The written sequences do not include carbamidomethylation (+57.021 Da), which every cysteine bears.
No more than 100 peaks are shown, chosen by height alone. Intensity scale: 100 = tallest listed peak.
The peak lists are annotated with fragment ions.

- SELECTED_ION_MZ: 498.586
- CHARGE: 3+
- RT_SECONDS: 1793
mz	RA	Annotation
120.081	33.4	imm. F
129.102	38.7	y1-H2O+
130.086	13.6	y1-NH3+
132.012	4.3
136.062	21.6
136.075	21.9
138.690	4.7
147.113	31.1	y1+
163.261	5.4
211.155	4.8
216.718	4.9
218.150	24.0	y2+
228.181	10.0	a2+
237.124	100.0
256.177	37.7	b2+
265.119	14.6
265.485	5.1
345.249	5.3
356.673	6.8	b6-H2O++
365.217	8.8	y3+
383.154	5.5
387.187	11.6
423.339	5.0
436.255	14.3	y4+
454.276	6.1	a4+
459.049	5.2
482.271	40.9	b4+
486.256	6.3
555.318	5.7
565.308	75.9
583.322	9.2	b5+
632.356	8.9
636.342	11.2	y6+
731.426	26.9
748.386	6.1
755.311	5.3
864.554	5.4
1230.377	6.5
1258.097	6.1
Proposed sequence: RVPETM[+15.9949]QAEAFAK, 0.99
Chemical formula: C64H104N18O21S | Calculated monoisotopic mass: 1492.7344 Da | Cleavages seen: 8 of 12 | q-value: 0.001 | Observed mass: 1492.736 Da | Residues whose order the peaks leave open: R1-V2, P3-E4, M6-Q7, A8-E9

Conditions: The protein sample was treated with trypsin for digestion.